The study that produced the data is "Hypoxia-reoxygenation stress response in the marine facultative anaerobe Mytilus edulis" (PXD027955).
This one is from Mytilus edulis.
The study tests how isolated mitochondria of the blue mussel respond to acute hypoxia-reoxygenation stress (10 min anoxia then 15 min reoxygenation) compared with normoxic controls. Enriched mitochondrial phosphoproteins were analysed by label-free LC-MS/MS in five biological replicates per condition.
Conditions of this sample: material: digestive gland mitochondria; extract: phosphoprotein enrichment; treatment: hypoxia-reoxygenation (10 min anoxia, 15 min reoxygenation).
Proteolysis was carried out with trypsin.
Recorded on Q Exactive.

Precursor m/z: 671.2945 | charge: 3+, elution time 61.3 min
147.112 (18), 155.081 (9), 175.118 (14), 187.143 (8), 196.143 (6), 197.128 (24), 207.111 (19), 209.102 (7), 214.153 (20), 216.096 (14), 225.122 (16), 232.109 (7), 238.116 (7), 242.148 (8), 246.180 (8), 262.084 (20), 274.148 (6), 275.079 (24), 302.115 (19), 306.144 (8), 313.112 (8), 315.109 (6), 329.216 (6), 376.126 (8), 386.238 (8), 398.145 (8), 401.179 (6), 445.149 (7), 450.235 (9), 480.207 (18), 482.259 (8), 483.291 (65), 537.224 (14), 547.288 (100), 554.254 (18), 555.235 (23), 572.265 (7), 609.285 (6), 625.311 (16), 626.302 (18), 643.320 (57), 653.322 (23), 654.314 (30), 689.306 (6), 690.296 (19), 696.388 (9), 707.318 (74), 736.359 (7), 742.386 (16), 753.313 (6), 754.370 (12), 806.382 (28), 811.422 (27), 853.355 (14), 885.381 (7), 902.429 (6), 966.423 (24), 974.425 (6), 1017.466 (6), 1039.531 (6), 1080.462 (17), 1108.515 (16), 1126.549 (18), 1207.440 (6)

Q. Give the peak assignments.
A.
147.112 → y1
246.180 → y2
450.235 → y4
547.288 → y5
274.148 → y5++
707.318 → y6
806.382 → y7
966.423 → y8
1080.462 → y9
242.148 → b2
572.265 → b6
329.216 → y3-CH4SO
386.238 → y4-CH4SO
483.291 → y5-CH4SO
643.320 → y6-CH4SO
690.296 → y6-NH3
742.386 → y7-CH4SO
225.122 → b2-NH3
554.254 → b6-H2O
555.235 → b6-NH3
653.322 → b7-H2O
654.314 → b7-NH3
754.370 → b8-H2O
214.153 → a2
155.081 → PG internal
216.096 → GTG internal
262.084 → TC(cam) internal
275.079 → C(cam)N internal
302.115 → PGM(ox) internal
315.109 → C(cam)PG internal
376.126 → TC(cam)N internal

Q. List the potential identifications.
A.
1. QLDGTGVTC(cam)NC(cam)VC(cam)PGM(ox)VK (confident, 99%)

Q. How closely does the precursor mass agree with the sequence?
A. The computed m/z is 671.2950; the error is therefore -0.7 ppm.

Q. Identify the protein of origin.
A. Uncharacterized protein (MEDL_12583, A0A8S3QXK3), residues 209 to 226.

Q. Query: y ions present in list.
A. y1, y2, y4, y5, y6, y7, y8 and y9.